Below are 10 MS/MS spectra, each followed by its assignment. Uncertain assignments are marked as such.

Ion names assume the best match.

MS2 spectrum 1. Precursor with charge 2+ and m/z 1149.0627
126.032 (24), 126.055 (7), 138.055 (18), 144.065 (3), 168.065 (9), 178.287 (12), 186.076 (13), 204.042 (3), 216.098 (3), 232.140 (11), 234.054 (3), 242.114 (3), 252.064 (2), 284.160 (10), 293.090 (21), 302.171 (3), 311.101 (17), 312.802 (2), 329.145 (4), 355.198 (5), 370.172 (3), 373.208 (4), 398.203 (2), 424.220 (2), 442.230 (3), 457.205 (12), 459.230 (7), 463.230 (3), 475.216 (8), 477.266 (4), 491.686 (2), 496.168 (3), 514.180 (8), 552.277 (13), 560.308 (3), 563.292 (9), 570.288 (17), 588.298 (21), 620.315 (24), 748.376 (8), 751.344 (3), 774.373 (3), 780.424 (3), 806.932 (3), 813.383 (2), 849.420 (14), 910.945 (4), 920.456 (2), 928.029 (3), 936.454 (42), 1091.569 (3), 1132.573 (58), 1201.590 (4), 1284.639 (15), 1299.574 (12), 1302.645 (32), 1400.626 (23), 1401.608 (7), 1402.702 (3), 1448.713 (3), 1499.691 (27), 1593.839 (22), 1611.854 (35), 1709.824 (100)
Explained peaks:
1709.824	y16
1132.573	y11
936.454	y9
1611.854	y16-H3PO4
1302.645	y13-H3PO4
1499.691	y14
620.315	y6
1400.626	y13
588.298	b6
570.288	b6-H2O
849.420	y8
1299.574	y12
232.140	y2
284.160	b3-H2O
563.292	y5
748.376	y7
355.198	b4-H2O
1201.590	y12-H3PO4
373.208	b4
780.424	b8-H2O
1448.713	b14
242.114	internal GPS
370.172	internal QGPS
560.308	a6
302.171	b3
442.230	b5-H2O
216.098	internal SQ
Call: ISTASQPIVTS[Phospho]PVSTQGPSFGR (firm, 99%)
Molecular formula: C96H158N27O36P
Intensity explained: 64%
Bond coverage: 13 of 21

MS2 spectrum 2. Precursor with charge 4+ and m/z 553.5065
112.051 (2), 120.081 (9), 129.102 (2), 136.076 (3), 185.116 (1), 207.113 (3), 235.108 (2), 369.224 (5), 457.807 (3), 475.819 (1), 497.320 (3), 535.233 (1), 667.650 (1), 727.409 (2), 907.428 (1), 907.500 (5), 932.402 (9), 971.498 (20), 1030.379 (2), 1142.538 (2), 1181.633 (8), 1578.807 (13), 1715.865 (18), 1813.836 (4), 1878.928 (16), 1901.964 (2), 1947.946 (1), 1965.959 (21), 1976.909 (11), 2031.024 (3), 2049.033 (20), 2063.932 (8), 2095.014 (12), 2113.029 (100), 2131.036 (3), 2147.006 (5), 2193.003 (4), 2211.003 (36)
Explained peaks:
2211.003	precursor
1965.959	y17-H3PO4
971.498	y8
1715.865	y15-H3PO4
1878.928	y16-H3PO4
1578.807	y14-H3PO4
1976.909	y16
120.081	Imm-F
932.402	b8-H3PO4
1181.633	y10
2063.932	y17
369.224	y3
907.500	y8-CH4SO
1813.836	y15
136.076	Imm-Y
207.113	a2
497.320	y4
1142.538	b10-H3PO4
235.108	b2
1030.379	b8
727.409	y6
907.428	y15²⁺
185.116	y3²⁺
535.233	b4
Call: FSYHGS[Phospho]RDPIPM[Oxidation]TEKPPR (firm, 99%)
Molecular formula: C94H144N27O31PS
Intensity explained: 56%
Bond coverage: 9 of 17

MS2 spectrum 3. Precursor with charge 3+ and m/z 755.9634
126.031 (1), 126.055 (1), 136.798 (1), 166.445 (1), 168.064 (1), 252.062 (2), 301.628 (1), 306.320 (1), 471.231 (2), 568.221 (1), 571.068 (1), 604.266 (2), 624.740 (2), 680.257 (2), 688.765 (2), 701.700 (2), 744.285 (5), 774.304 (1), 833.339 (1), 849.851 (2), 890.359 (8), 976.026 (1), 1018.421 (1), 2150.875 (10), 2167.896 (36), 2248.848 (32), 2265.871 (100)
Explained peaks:
2265.871	precursor
890.359	b8
624.740	b11²⁺
688.765	b12²⁺
680.257	b12-NH3²⁺
604.266	y5
471.231	b5-H3PO4
833.339	y7
774.304	b14²⁺
1018.421	y9
Call: SASRS[Phospho]PSHDENQGNDGENER (tentative, 50%) / S[Phospho]ASRSPSHDENQGNDGENER (speculative, 20%) / SAS[Phospho]RSPSHDENQGNDGENER (speculative, 10%) / SASRSPS[Phospho]HDENQGNDGENER (speculative, 5%)
Too few site-determining ions to place the modification firmly.

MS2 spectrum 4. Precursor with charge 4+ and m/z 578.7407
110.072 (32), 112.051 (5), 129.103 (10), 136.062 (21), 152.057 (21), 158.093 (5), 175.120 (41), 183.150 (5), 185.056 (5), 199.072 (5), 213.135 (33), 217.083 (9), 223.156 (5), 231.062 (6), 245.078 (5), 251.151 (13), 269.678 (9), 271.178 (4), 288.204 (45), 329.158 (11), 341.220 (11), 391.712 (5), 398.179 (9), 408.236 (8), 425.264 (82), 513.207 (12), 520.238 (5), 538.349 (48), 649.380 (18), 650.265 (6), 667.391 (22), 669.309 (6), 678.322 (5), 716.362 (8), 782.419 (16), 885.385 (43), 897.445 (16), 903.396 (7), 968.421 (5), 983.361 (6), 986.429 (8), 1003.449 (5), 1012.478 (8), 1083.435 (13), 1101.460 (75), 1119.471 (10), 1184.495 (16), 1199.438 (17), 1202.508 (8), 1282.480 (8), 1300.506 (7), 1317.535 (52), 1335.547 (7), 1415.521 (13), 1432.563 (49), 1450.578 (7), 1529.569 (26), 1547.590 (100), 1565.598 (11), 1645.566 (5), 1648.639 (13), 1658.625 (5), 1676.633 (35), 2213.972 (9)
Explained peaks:
1547.590	b14-H3PO4
425.264	y3
1101.460	b10-H3PO4
1317.535	b12-H3PO4
1432.563	b13-H3PO4
538.349	y4
288.204	y2
885.385	b8-H3PO4
175.120	y1
1676.633	b15-H3PO4
213.135	y3²⁺
110.072	Imm-H
667.391	y5
649.380	y5-H2O
1199.438	b10
897.445	y7
782.419	y6
1415.521	b12
251.151	internal LH
513.207	b5-H3PO4
329.158	b3
217.083	internal TD
269.678	y4²⁺
398.179	b4-H3PO4
408.236	y3-NH3
1012.478	y8
1282.480	b11-H2O
986.429	b9-H3PO4
1202.508	b11-H3PO4
983.361	b8
231.062	internal DD
669.309	b6-H3PO4
1645.566	b14
199.072	internal TD-H2O
245.078	internal DE
158.093	y1-NH3
223.156	internal LH-CO
391.712	y6²⁺
271.178	y2-NH3
Call: RGDS[Phospho]DRTDTDTDDDELHLR (good, 95%)
Molecular formula: C86H139N30O43P
Intensity explained: 79%
Bond coverage: 11 of 18

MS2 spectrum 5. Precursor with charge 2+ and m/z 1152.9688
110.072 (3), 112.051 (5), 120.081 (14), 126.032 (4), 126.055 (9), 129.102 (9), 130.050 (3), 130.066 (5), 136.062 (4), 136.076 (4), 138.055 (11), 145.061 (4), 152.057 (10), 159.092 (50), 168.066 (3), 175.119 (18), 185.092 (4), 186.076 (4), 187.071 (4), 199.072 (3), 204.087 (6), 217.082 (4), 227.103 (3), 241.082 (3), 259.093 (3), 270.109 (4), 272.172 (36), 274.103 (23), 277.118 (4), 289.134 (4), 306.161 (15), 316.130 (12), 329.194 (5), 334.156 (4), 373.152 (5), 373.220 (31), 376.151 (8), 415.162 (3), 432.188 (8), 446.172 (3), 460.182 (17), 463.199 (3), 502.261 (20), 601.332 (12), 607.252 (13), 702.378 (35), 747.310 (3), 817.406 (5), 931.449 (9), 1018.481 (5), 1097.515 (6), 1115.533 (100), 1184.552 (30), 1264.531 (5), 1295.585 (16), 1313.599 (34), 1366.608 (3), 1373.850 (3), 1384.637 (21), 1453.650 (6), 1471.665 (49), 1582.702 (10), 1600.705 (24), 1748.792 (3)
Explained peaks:
1115.533	y10
159.092	Imm-W
1471.665	y14-H3PO4
272.172	y2
702.378	y6
1313.599	y12-H3PO4
373.220	y3
1184.552	y11-H3PO4
1600.705	y15-H3PO4
274.103	b3
1384.637	y13-H3PO4
502.261	y4
175.119	y1
460.182	b4
306.161	internal WF-CO
120.081	Imm-F
607.252	b5
316.130	internal EW
601.332	y5
931.449	y8
432.188	a4
1097.515	y10-H2O
1264.531	y11-H2O
817.406	y7
1018.481	y9
373.152	internal GEW
334.156	internal WF
145.061	b2
277.118	internal FE
185.092	internal PS
187.071	internal GE
217.082	internal ES
463.199	internal EWF
199.072	internal ES-H2O
Call: SGEWFESAES[Phospho]PSNDTVETPR (firm, 99%)
Molecular formula: C94H138N25O41P
Intensity explained: 80%
Bond coverage: 14 of 19

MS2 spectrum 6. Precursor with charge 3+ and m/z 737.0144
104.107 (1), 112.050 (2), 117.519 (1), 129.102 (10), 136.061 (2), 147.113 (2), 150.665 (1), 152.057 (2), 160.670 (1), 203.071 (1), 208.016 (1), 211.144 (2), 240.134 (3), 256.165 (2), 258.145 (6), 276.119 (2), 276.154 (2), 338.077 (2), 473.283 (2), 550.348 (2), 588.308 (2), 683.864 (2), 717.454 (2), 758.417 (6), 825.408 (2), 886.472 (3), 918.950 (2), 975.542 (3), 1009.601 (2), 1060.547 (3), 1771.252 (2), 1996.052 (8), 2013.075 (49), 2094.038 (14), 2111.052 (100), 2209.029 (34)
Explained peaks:
2209.029	precursor
129.102	y1-H2O
258.145	b2
240.134	b2-H2O
975.542	y8
147.113	y1
276.154	y2
Call: KES[Phospho]EVSLLS[Phospho]TSIKEIEEK (speculative, 15%) / KES[Phospho]EVS[Phospho]LLSTSIKEIEEK (speculative, 10%) / KESEVS[Phospho]LLS[Phospho]TSIKEIEEK (speculative, 10%) / KES[Phospho]EVSLLST[Phospho]SIKEIEEK (speculative, 5%)
Too few site-determining ions to place the modification firmly.

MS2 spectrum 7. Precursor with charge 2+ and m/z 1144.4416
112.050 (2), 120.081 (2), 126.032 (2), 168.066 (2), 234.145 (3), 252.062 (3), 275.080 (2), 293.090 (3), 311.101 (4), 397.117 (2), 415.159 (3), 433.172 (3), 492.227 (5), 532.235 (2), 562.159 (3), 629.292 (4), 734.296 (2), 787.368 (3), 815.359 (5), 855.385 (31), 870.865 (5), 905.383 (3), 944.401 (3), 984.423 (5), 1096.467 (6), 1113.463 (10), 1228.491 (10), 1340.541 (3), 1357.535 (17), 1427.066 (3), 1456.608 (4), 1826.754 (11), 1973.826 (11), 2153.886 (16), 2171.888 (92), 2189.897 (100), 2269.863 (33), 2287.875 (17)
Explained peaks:
855.385	y7
1357.535	y11
2287.875	precursor
1973.826	y17-H3PO4
1826.754	y16-H3PO4
1228.491	y10
1113.463	y9
984.423	y8
870.865	y15-NH3²⁺
492.227	y4
1456.608	y12
629.292	y5
234.145	y2
433.172	b4-H3PO4
734.296	b7-H3PO4
120.081	Imm-F
532.235	b5-H3PO4
Call: ESFS[Phospho]VSDVEDEEPEHEESK (tentative, 60%) / ESFSVS[Phospho]DVEDEEPEHEESK (speculative, 30%) / ES[Phospho]FSVSDVEDEEPEHEESK (speculative, 10%)
Too few site-determining ions to place the modification firmly.

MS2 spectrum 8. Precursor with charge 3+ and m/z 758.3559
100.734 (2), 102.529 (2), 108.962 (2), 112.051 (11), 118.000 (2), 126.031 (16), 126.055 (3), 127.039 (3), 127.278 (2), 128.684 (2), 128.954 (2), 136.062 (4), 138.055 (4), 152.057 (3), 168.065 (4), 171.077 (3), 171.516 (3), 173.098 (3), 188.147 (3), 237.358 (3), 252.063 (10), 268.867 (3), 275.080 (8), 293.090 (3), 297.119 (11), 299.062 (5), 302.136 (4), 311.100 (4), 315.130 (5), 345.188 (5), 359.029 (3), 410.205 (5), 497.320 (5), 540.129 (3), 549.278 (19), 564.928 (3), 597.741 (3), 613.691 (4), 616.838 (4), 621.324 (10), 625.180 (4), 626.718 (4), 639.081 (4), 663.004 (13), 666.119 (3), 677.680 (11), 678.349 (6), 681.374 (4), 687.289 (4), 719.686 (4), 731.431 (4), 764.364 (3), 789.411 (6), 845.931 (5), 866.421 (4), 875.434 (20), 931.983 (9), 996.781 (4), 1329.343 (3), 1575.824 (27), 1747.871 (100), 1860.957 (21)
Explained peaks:
1747.871	y16
1575.824	y14
1860.957	y17
315.130	b4-H3PO4
845.931	y15²⁺
497.320	y4
616.838	y11²⁺
731.431	y6
687.289	b8-H3PO4
Call: GSS[Phospho]TLGDSQQTLEASPHPKPR (tentative, 40%) / GS[Phospho]STLGDSQQTLEASPHPKPR (speculative, 30%) / GSST[Phospho]LGDSQQTLEASPHPKPR (speculative, 15%)
Too few site-determining ions to place the modification firmly.

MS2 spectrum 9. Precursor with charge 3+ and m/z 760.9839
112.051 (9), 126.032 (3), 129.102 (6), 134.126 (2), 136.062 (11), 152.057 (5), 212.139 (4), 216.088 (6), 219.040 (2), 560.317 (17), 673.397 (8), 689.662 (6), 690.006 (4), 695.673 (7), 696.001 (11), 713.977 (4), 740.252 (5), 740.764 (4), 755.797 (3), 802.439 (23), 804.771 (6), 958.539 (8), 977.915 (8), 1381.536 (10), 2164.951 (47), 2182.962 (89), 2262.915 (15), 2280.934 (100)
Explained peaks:
2280.934	precursor
802.439	y7
560.317	y5
1381.536	b12-H3PO4
958.539	y9
673.397	y6
804.771	b13²⁺
740.252	b12²⁺
212.139	b2-H2O
755.797	b13-H3PO4²⁺
Call: KTS[Phospho]EDRDS[Phospho]DEGVELSVAQR (speculative, 25%) / KT[Phospho]SEDRDS[Phospho]DEGVELSVAQR (speculative, 20%) / KT[Phospho]S[Phospho]EDRDSDEGVELSVAQR (speculative, 15%)
Too few site-determining ions to place the modification firmly.

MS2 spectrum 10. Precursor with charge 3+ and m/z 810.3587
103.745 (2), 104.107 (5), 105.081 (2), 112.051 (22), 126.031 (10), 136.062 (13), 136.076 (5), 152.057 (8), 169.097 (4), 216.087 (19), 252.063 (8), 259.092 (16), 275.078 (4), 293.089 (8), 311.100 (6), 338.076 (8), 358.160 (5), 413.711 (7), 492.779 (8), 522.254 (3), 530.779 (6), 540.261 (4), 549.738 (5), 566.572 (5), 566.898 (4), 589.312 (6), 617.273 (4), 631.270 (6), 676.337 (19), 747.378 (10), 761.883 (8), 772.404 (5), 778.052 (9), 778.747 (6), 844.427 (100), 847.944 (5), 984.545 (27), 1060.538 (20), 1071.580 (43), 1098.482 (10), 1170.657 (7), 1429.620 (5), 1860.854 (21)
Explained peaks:
844.427	y8
1860.854	y17-H3PO4
676.337	y6
259.092	b2
747.378	y7
413.711	y8-H2O²⁺
358.160	b3
540.261	b5-H3PO4
Call: EEVLS[Phospho]PLKEES[Phospho]PSPASTANQR (tentative, 45%) / EEVLS[Phospho]PLKEESPS[Phospho]PASTANQR (speculative, 25%) / EEVLSPLKEES[Phospho]PS[Phospho]PASTANQR (speculative, 20%)
Too few site-determining ions to place the modification firmly.

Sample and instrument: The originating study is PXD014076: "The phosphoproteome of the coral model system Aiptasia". Origin (species): Exaiptasia diaphana. Urea lysis, FASP trypsin/Lys-C digestion, high pH reversed-phase fractionation, TiO2 phosphopeptide enrichment, nanoLC on C18 with Q Exactive HF (DDA) or Orbitrap Fusion Lumos (DIA). The enzyme used for digestion was trypsin. The peak lists were processed by MaxQuant, which moves fragments of known charge to their 1+ m/z.